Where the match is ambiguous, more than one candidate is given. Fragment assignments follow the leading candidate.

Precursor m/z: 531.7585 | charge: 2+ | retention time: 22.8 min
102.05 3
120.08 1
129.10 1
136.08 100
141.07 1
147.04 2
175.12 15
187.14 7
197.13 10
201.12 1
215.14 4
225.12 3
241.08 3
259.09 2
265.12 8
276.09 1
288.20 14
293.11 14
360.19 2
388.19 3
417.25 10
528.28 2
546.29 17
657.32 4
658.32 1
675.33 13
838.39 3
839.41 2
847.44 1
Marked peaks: 136.08 -> imm Y, 546.29 -> y4, 175.12 -> y1, 293.11 -> internal YE, 288.20 -> y2, 675.33 -> y5, 417.25 -> y3, 197.13 -> a2, 265.12 -> internal YE-CO, 657.32 -> y5-H2O, 225.12 -> b2, 388.19 -> b3, 102.05 -> imm E, 838.39 -> y6, 241.08 -> internal EE-H2O, 259.09 -> internal EE, 528.28 -> y4-H2O, 360.19 -> a3
Call: (pyro)-QLYEEELR
Probability correct: 50%
Next best: (pyro)-QLYEEEIR (confidence 50%)
These differ only by I and L, which have the same mass.
Precursor neutral mass: 1061.502 Da

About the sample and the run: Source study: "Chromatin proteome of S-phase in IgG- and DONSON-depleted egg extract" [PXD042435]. Sample origin: Xenopus laevis. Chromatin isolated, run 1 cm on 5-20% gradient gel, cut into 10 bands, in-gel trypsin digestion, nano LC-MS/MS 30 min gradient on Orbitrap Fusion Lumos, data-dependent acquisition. Conditions of this sample: material: egg extract replicating chromatin; fraction: band 08. Digestion of the proteins employed trypsin. What were the spectra measured on? Orbitrap Fusion Lumos.